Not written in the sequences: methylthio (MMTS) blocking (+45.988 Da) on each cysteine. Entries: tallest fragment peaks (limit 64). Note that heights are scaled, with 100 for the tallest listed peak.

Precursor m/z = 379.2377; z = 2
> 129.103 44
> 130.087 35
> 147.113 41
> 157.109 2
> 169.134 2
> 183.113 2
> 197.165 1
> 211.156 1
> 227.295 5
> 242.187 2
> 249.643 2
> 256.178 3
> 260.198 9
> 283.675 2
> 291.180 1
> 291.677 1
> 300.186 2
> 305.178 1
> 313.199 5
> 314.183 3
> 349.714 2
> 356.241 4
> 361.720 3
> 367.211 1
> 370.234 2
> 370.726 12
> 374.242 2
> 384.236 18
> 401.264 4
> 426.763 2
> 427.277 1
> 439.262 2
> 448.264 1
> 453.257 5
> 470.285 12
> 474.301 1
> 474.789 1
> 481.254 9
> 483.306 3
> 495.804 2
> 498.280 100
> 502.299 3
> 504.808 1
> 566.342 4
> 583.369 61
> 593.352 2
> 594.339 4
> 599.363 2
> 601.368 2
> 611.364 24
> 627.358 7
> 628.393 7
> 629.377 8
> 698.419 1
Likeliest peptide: RVGANLK (confidence 0.99)
Modified residues: none | Precursor mass error: +0.3 ppm | Intensity explained: 83% | Cleavages seen: 6 of 6 | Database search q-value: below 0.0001 | Observed mass: 756.461 Da | Residues the ladder does not order: none
Peak identities: 129.103 y1-H2O; 130.087 y1-NH3; 147.113 y1; 242.187 y2-H2O; 249.643 b5^2+; 256.178 b2; 260.198 y2; 313.199 b3; 356.241 a4; 367.211 b4-NH3; 370.234 prec-H2O^2+; 370.726 prec-NH3^2+; 374.242 y3; 384.236 b4; 470.285 a5; 481.254 b5-NH3; 498.280 b5; 502.299 y5; 583.369 a6; 593.352 b6-H2O; 594.339 b6-NH3; 601.368 y6; 611.364 b6

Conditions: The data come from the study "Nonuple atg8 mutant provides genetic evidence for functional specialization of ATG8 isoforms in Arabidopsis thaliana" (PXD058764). Sample from Arabidopsis thaliana. The sample: strain: Col-0; material: seedlings, 7-day-old; extract: streptavidin pull-down of biotinylated proteins, on-bead trypsin digest. The peptides come from proteins digested with trypsin. Instrument and fragmentation method: Orbitrap Exploris 480, HCD.